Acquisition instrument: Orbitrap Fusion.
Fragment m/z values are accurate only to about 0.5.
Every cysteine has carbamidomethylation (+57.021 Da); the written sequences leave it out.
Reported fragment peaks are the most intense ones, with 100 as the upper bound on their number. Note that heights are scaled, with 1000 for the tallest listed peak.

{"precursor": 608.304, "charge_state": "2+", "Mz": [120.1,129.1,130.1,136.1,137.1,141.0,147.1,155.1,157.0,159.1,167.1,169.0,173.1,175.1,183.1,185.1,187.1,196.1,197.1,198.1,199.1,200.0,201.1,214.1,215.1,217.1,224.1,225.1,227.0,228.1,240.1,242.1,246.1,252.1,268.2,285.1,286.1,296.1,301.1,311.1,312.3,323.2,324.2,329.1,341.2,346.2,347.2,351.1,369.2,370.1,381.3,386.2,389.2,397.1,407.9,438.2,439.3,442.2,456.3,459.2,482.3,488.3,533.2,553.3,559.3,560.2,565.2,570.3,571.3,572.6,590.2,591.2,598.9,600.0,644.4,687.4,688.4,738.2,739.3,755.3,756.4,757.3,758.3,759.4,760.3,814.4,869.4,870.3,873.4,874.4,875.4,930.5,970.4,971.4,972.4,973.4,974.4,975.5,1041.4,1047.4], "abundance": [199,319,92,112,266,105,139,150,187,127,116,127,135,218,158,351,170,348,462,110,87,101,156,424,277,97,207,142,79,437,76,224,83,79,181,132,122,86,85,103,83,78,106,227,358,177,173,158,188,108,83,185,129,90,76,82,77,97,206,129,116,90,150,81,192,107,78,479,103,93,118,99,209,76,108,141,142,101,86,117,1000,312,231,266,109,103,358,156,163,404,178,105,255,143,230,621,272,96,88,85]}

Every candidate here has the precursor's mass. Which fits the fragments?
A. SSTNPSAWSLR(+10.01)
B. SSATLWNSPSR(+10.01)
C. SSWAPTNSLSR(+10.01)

B, SSATLWNSPSR(+10.01). In terms of matched b and y ions, the counts are 5 for A, 14 for B and 5 for C.

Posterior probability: 99%
What each peak is: 147.1 = a2, 157.0 = b2-H2O, 159.1 = imm W, 167.1 = y1-H2O, 175.1 = b2, 185.1 = y1, 228.1 = b3-H2O, 246.1 = b3, 329.1 = b4-H2O, 351.1 = y3-H2O, 369.2 = y3, 438.2 = y4-H2O, 442.2 = b5-H2O, 456.3 = y4, 553.3 = y5-NH3, 565.2 = y10^2, 570.3 = y5, 571.3 = y5 13C, 756.4 = y6, 757.3 = y6 13C, 869.4 = y7, 870.3 = y7 13C, 970.4 = y8, 971.4 = y8 13C, 1041.4 = y9